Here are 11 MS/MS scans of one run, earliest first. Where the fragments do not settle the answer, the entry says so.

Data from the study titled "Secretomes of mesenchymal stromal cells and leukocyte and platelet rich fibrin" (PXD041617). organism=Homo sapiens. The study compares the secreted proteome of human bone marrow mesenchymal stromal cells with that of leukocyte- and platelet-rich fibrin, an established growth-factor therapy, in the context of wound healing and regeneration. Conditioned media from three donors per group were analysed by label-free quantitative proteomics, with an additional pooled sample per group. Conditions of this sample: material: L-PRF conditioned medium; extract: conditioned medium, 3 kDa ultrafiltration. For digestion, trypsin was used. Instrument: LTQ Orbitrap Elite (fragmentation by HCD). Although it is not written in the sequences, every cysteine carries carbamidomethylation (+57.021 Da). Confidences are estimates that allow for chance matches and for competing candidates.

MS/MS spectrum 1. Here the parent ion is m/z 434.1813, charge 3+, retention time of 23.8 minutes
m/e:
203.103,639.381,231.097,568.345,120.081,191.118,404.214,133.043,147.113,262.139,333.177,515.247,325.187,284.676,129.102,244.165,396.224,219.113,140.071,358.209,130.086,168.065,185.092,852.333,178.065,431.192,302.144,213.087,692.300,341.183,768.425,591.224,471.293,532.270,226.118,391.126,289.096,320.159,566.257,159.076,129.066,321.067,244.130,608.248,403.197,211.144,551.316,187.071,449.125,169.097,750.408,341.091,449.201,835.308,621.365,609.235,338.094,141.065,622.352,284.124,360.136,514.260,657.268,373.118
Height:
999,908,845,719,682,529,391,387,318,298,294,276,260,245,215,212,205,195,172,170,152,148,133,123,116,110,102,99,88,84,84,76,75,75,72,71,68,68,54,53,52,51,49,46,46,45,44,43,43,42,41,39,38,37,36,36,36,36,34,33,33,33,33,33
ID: AFTECCQAADK 0.99
Order not fixed by the main ion series: A1-F2
Peak assignments: 120.081 = immonium F | 129.102 = y1-H2O | 130.086 = y1-NH3 | 133.043 = immonium C(cam) | 147.113 = y1 | 191.118 = a2 | 219.113 = b2 | 244.130 = y2-H2O | 262.139 = y2 | 302.144 = b3-H2O | 320.159 = b3 | 333.177 = y3 | 360.136 = internal-CQA | 373.118 = internal-TEC-H2O | 391.126 = internal-TEC | 404.214 = y4 | 431.192 = b4-H2O | 449.125 = internal-CCQ | 449.201 = b4 | 514.260 = y5-H2O | 515.247 = y5-NH3 | 532.270 = y5 | 591.224 = b5-H2O | 609.235 = b5 | 692.300 = y6 | 835.308 = y7-NH3 | 852.333 = y7

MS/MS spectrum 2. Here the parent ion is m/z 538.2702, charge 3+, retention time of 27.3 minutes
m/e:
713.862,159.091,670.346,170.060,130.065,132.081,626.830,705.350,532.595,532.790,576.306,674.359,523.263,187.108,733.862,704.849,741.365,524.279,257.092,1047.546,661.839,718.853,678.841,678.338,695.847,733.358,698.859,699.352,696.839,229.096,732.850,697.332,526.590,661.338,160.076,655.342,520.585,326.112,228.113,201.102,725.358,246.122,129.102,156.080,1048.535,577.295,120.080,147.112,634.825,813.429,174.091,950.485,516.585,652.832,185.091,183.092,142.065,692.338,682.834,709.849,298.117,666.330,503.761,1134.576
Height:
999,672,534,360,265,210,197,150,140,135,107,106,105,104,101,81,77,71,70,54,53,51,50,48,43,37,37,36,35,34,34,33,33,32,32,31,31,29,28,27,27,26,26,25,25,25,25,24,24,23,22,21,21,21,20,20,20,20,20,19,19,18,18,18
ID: WSSTSPHRPRFSPA 0.90
Order not fixed by the main ion series: W1-S3, P6-R8, P9-S12, P13-A14
Peak assignments: 120.080 = immonium F | 159.091 = immonium W | 185.091 = internal-SP | 187.108 = y2 | 246.122 = a2 | 524.279 = y9-NH3 2+ | 532.595 = parent-NH3 3+ | 532.790 = y9 2+ | 576.306 = y10 2+ | 626.830 = y11 2+ | 661.839 = y12-NH3 2+ | 674.359 = y6 | 704.849 = b12-H2O 2+ | 813.429 = y7-NH3 | 950.485 = y8-NH3 | 1047.546 = y9-NH3 | 1134.576 = y10-NH3

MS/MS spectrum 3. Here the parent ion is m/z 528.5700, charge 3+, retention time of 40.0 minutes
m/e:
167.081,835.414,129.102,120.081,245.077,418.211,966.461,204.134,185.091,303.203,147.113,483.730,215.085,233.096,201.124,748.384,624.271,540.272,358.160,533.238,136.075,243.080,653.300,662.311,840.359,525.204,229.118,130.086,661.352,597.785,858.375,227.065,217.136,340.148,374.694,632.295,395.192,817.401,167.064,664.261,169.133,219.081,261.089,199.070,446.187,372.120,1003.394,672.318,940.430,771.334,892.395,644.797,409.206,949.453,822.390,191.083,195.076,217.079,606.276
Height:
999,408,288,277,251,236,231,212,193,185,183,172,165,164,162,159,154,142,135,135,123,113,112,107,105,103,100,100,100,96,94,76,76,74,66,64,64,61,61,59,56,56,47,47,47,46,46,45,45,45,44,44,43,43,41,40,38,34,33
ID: EMEDLMSSKDDVGK 0.99
Order not fixed by the main ion series: E1-M2, K9-D11
Peak assignments: 129.102 = y1-H2O | 130.086 = y1-NH3 | 147.113 = y1 | 191.083 = internal-MS-CO | 201.124 = internal-DL-CO | 204.134 = y2 | 219.081 = internal-MS | 227.065 = internal-ED-H2O | 229.118 = internal-DL | 233.096 = a2 | 243.080 = b2-H2O | 245.077 = internal-ED | 261.089 = b2 | 303.203 = y3 | 340.148 = internal-EDL-H2O | 358.160 = internal-EDL | 372.120 = b3-H2O | 374.694 = y7 2+ | 409.206 = y8-H2O 2+ | 418.211 = y8 2+ | 446.187 = internal-SKDD | 483.730 = y9 2+ | 540.272 = y10 2+ | 597.785 = y11 2+ | 653.300 = y12-H2O 2+ | 661.352 = y6 | 662.311 = y12 2+ | 748.384 = y7 | 817.401 = y8-H2O | 835.414 = y8 | 966.461 = y9

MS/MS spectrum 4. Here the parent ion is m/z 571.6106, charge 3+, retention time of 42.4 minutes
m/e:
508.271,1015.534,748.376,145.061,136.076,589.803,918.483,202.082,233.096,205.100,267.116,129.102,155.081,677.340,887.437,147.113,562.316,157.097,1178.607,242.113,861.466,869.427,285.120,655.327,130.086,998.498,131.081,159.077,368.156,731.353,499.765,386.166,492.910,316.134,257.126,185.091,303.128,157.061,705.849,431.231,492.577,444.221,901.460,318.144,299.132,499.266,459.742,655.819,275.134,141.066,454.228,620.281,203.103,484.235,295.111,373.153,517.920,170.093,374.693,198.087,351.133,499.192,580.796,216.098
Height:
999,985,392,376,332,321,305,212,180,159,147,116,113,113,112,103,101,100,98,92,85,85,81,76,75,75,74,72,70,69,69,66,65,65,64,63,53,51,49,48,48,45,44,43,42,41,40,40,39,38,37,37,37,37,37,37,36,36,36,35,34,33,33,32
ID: SGGTTMYPGIADRMQK 0.99
Order not fixed by the main ion series: S1-G2, R13-Q15
Peak assignments: 129.102 = y1-H2O | 130.086 = y1-NH3 | 131.081 = internal-GT-CO | 136.076 = immonium Y | 141.066 = internal-GT-H2O | 145.061 = b2 | 147.113 = y1 | 155.081 = internal-PG | 159.077 = internal-GT | 185.091 = internal-TT-H2O | 198.087 = internal-GGT-H2O | 202.082 = b3 | 203.103 = internal-TT | 205.100 = internal-TM-CO | 216.098 = internal-GGT | 233.096 = internal-TM | 267.116 = internal-MY-CO | 275.134 = a4 | 285.120 = b4-H2O | 295.111 = internal-MY | 303.128 = b4 | 318.144 = internal-YPG | 374.693 = y6 2+ | 386.166 = b5-H2O | 431.231 = y7 2+ | 454.228 = internal-PGIAD | 459.742 = y8 2+ | 499.266 = y9-H2O 2+ | 508.271 = y9 2+ | 562.316 = y4 | 580.796 = y10-H2O 2+ | 589.803 = y10 2+ | 655.327 = y11 2+ | 677.340 = y5 | 705.849 = y12 2+ | 731.353 = y6-NH3 | 748.376 = y6 | 861.466 = y7 | 901.460 = y8-NH3 | 918.483 = y8 | 1015.534 = y9 | 1178.607 = y10

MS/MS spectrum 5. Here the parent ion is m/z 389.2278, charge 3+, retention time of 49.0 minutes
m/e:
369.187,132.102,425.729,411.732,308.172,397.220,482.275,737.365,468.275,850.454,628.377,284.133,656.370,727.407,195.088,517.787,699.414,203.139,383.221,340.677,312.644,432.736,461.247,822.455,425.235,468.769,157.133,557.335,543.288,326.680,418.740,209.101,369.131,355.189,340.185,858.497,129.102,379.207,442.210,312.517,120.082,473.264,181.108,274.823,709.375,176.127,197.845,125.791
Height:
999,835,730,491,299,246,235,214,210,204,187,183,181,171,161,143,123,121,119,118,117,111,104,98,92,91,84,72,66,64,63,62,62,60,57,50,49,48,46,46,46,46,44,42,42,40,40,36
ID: LGHASDRIIAL 0.99
Order not fixed by the main ion series: L1-H3, S5-R7
Peak assignments: 132.102 = y1 | 181.108 = internal-HA-CO | 195.088 = internal-GH | 203.139 = y2 | 209.101 = internal-HA | 308.172 = b3 | 369.187 = b7 2+ | 379.207 = b4 | 383.221 = parent-H2O 3+ | 425.729 = b8 2+ | 473.264 = b9-H2O 2+ | 482.275 = b9 2+ | 517.787 = b10 2+ | 709.375 = a7 | 737.365 = b7 | 822.455 = a8 | 850.454 = b8 | 858.497 = y8

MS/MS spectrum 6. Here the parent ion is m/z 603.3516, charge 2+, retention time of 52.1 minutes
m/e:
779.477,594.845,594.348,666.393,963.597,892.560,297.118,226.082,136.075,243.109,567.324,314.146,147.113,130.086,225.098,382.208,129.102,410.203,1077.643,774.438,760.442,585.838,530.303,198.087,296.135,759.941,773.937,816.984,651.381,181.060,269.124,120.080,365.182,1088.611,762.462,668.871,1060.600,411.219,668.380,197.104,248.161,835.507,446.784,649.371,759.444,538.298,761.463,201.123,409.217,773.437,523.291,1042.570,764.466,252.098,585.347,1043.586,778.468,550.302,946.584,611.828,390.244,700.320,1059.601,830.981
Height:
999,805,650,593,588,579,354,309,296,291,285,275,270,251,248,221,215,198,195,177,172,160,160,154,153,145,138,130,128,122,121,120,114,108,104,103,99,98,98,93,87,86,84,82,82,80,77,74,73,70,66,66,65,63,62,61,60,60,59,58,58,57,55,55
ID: QNALLVRYTK 0.99
Order not fixed by the main ion series: none
Peak assignments: 129.102 = y1-H2O | 130.086 = y1-NH3 | 136.075 = immonium Y | 147.113 = y1 | 225.098 = b2-H2O | 226.082 = b2-NH3 | 243.109 = b2 | 248.161 = y2 | 296.135 = b3-H2O | 297.118 = b3-NH3 | 314.146 = b3 | 390.244 = y6 2+ | 409.217 = b4-H2O | 410.203 = b4-NH3 | 411.219 = y3 | 446.784 = y7 2+ | 523.291 = b5-NH3 | 530.303 = b9 2+ | 550.302 = y4-NH3 | 567.324 = y4 | 594.348 = parent-H2O 2+ | 594.845 = parent-NH3 2+ | 649.371 = y5-NH3 | 666.393 = y5 | 761.463 = y6-H2O | 779.477 = y6 | 892.560 = y7 | 963.597 = y8 | 1042.570 = b9-NH3 | 1059.601 = b9 | 1077.643 = y9

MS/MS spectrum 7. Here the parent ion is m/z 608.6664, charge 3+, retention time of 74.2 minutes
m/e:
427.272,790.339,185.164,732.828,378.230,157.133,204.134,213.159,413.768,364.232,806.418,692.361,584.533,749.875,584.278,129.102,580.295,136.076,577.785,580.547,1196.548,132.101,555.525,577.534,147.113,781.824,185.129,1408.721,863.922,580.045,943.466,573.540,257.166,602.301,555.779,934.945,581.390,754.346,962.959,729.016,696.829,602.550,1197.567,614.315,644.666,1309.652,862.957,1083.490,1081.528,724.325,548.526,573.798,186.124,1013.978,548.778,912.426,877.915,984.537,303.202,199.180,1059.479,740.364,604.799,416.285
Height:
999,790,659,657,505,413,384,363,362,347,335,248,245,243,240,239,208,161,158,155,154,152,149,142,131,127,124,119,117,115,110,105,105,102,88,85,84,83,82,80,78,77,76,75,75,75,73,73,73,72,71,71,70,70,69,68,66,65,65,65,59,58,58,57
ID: VLLDGVQ(deam)NPRAEDLVGK 0.65; alternatively VLLDGVQN(deam)PRAEDLVGK 0.35
These differ only in where the modification sits.
Peak assignments (first sequence): 129.102 = y1-H2O | 147.113 = y1 | 185.164 = a2 | 186.124 = y2-H2O | 204.134 = y2 | 213.159 = b2 | 303.202 = y3 | 416.285 = y4 | 614.315 = y11 2+ | 692.361 = y13 2+ | 749.875 = y14 2+ | 806.418 = y15 2+ | 862.957 = y16 2+ | 984.537 = y9 | 1309.652 = y12-NH3 | 1408.721 = b13

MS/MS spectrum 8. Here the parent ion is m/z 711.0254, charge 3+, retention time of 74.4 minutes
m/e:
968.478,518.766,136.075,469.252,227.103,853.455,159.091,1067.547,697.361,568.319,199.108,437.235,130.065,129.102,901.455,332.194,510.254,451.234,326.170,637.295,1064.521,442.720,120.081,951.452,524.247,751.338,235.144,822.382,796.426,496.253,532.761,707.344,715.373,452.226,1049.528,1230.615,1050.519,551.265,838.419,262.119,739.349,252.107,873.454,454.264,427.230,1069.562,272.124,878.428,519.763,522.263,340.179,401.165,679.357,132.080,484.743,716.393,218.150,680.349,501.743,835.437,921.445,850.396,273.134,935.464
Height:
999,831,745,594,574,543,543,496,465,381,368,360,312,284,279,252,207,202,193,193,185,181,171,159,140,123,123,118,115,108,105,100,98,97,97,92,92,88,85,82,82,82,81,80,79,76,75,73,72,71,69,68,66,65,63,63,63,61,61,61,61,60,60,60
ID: PEVKFNWYVDGVEVHNAK 0.99
Order not fixed by the main ion series: P1-E2, F5-N6, A17-K18
Peak assignments: 120.081 = immonium F | 129.102 = y1-H2O | 136.075 = immonium Y | 159.091 = immonium W | 199.108 = a2 | 218.150 = y2 | 227.103 = b2 | 252.107 = internal-HN | 262.119 = internal-FN | 272.124 = internal-VDG | 326.170 = b3 | 332.194 = y3 | 340.179 = y6-H2O 2+ | 401.165 = internal-DGVE | 427.230 = y8 2+ | 437.235 = b4-NH3 | 442.720 = b7-NH3 2+ | 451.234 = b7 2+ | 452.226 = y4-NH3 | 454.264 = b4 | 469.252 = y4 | 484.743 = y9 2+ | 524.247 = b8-NH3 2+ | 532.761 = b8 2+ | 568.319 = y5 | 679.357 = y6-H2O | 697.361 = y6 | 715.373 = b6 | 796.426 = y7 | 835.437 = y8-H2O | 853.455 = y8 | 901.455 = b7 | 951.452 = y9-NH3 | 968.478 = y9 | 1049.528 = y10-H2O | 1050.519 = y10-NH3 | 1064.521 = b8 | 1067.547 = y10 | 1230.615 = y11

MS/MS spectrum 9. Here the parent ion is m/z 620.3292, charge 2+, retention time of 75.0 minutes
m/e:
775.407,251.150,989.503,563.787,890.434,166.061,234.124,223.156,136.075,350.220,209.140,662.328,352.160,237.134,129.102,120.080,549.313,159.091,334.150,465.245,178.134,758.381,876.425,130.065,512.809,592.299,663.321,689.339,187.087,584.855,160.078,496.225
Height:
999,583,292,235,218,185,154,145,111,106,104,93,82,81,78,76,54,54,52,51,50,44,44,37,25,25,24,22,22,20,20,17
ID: LHVDPENFRL 0.99
Order not fixed by the main ion series: P5-E6, N7-L10
Peak assignments: 120.080 = immonium F | 209.140 = internal-HV-CO | 223.156 = a2 | 237.134 = internal-HV | 251.150 = b2 | 350.220 = b3 | 352.160 = internal-HVD | 465.245 = b4 | 549.313 = y4 | 563.787 = y9 2+ | 758.381 = y6-NH3 | 775.407 = y6 | 890.434 = y7 | 989.503 = y8

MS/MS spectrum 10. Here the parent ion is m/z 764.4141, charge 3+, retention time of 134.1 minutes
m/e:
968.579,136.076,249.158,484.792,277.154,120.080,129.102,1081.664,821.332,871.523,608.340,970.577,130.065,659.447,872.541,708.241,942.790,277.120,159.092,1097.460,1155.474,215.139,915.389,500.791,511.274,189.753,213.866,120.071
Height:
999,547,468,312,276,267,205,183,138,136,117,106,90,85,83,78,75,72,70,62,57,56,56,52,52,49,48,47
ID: LYLSDNDFEILPPDIGKLTK 0.90
Order not fixed by the main ion series: L1-Y2, L3-I10, P13-D14, I15-K20
Peak assignments: 120.080 = immonium F | 129.102 = y1-H2O | 136.076 = immonium Y | 215.139 = internal-LT | 249.158 = a2 | 277.120 = internal-FE | 277.154 = b2 | 484.792 = y9 2+ | 608.340 = internal-PPDIGK | 659.447 = y6 | 871.523 = y8 | 968.579 = y9 | 1081.664 = y10

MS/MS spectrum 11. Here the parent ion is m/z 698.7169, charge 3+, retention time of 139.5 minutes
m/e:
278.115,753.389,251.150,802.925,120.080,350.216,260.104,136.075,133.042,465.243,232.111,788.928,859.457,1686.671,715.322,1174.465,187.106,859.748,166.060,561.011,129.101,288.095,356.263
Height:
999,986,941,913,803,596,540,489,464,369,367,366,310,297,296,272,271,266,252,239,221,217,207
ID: LHVDPENFRLLGNVLVCV 0.90
Order not fixed by the main ion series: L1-H2, P5-N13, L15-V16, C17-V18
Peak assignments: 120.080 = immonium F | 133.042 = immonium C(cam) | 251.150 = b2 | 260.104 = y2-H2O | 278.115 = y2 | 350.216 = b3 | 465.243 = b4 | 753.389 = b13 2+ | 802.925 = b14 2+